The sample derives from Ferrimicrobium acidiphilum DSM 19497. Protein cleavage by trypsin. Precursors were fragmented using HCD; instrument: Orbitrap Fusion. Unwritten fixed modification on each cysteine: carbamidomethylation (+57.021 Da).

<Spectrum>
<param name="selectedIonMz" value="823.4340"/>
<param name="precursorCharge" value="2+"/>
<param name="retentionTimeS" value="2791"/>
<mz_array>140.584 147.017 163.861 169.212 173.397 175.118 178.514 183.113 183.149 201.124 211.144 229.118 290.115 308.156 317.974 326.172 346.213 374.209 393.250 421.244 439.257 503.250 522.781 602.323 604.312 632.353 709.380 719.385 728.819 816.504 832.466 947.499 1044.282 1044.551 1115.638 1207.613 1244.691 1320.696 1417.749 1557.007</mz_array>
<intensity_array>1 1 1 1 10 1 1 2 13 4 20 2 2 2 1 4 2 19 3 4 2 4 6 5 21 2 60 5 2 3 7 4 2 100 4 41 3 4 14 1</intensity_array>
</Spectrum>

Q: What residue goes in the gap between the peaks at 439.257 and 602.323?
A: Observed 163.066, residue mass 163.063, matched to tyrosine (Y).

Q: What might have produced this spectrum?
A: EVPIYPDLSAWSLR
Estimated probability: 0.99

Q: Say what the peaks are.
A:
175.118  y1
183.149  internal PI-CO
201.124  a2
211.144  internal PI
229.118  b2
326.172  b3
374.209  internal PIY
421.244  b4-H2O
439.257  b4
522.781  y9^2+
602.323  b5
604.312  y10^2+
632.353  y5
709.380  y12^2+
719.385  y6
832.466  y7
947.499  y8
1044.551  y9
1207.613  y10
1320.696  y11
1417.749  y12

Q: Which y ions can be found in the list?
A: y1, y5, y6, y7, y8, y9, y10, y11 and y12.

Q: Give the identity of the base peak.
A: The identity of the m/z 1044.551 peak is y9: the last 9 residues (PDLSAWSLR), charge 1+.

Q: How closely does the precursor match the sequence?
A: Referenced to the computed m/z of 823.4329, the error is +1.4 ppm.

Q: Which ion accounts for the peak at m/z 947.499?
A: The ion y8 gives the peak at m/z 947.499; it corresponds to the last 8 residues (DLSAWSLR), charge 1+.